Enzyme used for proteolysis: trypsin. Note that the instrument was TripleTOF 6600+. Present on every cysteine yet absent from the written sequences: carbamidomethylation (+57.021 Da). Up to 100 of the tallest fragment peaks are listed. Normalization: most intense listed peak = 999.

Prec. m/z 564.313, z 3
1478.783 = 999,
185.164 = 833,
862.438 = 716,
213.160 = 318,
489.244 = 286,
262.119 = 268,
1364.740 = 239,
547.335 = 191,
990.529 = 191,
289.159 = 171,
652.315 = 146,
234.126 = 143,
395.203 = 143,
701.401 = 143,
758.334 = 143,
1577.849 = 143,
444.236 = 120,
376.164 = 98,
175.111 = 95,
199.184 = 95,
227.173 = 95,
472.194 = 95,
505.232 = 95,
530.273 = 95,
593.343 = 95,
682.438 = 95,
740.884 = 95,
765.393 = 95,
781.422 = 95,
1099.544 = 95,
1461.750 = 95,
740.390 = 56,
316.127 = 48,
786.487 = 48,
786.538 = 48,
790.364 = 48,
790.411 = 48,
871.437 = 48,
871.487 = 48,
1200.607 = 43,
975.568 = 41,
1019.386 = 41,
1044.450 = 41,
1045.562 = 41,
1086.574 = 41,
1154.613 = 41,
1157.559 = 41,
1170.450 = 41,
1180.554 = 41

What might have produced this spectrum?
#1 LVNFNIKPIFTDNR | 99%

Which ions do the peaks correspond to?
185.164 (a2); 213.160 (b2); 234.126 (internal-NF-CO); 262.119 (internal-NF); 289.159 (y2); 376.164 (internal-NFN); 489.244 (internal-NFNI); 505.232 (y4); 652.315 (y5); 701.401 (b6); 765.393 (y6); 862.438 (y7); 990.529 (y8); 1364.740 (y11); 1461.750 (y12-NH3); 1478.783 (y12); 1577.849 (y13)

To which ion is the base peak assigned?
The peak at m/z 1478.783 is y12: the last 12 residues (NFNIKPIFTDNR), charge 1+.